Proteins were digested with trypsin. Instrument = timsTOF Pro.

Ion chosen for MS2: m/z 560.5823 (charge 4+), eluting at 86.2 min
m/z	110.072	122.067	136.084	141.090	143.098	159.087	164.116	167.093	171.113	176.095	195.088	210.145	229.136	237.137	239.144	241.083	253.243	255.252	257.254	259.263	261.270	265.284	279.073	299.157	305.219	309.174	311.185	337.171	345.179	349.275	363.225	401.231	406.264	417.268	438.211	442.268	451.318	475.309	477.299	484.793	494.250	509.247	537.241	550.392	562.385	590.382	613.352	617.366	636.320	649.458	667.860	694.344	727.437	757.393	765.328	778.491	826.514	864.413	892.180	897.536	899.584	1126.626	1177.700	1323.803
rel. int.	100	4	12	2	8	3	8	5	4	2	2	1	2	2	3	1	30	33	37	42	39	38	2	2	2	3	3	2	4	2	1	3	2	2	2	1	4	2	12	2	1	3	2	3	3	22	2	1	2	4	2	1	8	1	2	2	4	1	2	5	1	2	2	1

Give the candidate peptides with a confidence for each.
[+304.2071]-TALHVAAAEGHVEVVK[+304.2071] [99%]

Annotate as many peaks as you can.
imm H = 110.072 | b1 = 406.264 | y1 = 451.318 | b2 = 477.299 | b7(2+) = 484.793 | y2 = 550.392 | a3 = 562.385 | b3 = 590.382 | b10(2+) = 613.352 | y3 = 649.458 | b4 = 727.437 | y4 = 778.491 | b5 = 826.514 | b6 = 897.536

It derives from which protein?
glutaminase (A0A8C2M5K9), residues 590 to 605; number of other genes with the same peptide: 5.